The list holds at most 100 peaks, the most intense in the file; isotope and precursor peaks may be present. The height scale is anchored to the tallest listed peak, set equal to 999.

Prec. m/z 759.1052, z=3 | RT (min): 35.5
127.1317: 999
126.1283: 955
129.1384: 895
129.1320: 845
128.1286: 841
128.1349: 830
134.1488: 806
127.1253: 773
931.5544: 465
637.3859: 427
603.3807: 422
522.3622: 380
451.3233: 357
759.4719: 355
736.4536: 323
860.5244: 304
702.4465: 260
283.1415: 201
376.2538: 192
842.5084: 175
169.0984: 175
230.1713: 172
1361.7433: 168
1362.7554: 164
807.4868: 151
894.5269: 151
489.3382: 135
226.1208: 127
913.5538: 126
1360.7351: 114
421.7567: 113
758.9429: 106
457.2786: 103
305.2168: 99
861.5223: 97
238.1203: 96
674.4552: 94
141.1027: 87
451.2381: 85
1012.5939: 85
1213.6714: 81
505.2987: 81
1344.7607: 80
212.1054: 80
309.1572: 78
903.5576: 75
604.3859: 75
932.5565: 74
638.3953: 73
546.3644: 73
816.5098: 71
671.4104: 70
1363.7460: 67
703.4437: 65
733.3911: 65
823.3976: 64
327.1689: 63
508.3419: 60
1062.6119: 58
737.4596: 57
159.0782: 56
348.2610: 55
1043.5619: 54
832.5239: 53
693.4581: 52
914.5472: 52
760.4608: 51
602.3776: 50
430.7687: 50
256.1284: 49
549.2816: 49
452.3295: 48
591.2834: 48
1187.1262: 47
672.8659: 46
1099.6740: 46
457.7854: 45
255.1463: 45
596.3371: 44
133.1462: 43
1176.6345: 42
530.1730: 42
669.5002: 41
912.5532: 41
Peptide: [TMTpro]-ALGGVGTAPAGGPASAVDAK[TMTpro] - firm, 99%
Formula: C87[13C]14H169N23[15N]4O31 | Precursor error: +4.8 ppm | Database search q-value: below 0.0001 | Protein match: Serine/threonine-protein kinase LMTK3 (Lmtk3, Q5XJV6) | Location: 1089-1108 | Precursor neutral mass: 2274.294 Da
Assigned peaks: 127.1317 reporter ion, 126.1283 reporter ion, 129.1384 reporter ion, 129.1320 reporter ion, 128.1286 reporter ion, 128.1349 reporter ion, 134.1488 reporter ion, 127.1253 reporter ion, 931.5544 b8, 637.3859 y3, 603.3807 b4, 522.3622 y2, 451.3233 y1, 736.4536 y4, 860.5244 b7, 702.4465 b5, 283.1415 internal-PAGG, 376.2538 b1, 842.5084 b7-H2O, 169.0984 internal-AP, 807.4868 y5, 894.5269 y6, 489.3382 b2, 226.1208 internal-PAG, 913.5538 b8-H2O, 305.2168 whole tag, 861.5223 b7 iso1, 238.1203 internal-PAS-H2O, 674.4552 a5, 141.1027 internal-AP-CO, 1213.6714 b12, 1344.7607 y12, 212.1054 internal-GGP, 903.5576 a8, 604.3859 b4 iso1, 932.5565 b8 iso1, 638.3953 y3 iso1, 546.3644 b3, 703.4437 b5 iso1, 327.1689 internal-GTAP, 1062.6119 y8, 737.4596 y4 iso1, 159.0782 internal-GT, 348.2610 a1, 832.5239 a7, 256.1284 internal-PAS, 452.3295 y1 iso1, 672.8659 y12++, 133.1462 reporter ion, 1176.6345 y10

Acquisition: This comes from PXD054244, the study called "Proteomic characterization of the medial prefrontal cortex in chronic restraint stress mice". The biological source of the sample is Mus musculus. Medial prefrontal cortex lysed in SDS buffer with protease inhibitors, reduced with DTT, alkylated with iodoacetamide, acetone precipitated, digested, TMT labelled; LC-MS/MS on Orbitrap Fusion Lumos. Conditions of this sample: material: medial prefrontal cortex. Peptides were generated by digestion with trypsin. The spectra were recorded on Orbitrap Fusion Lumos.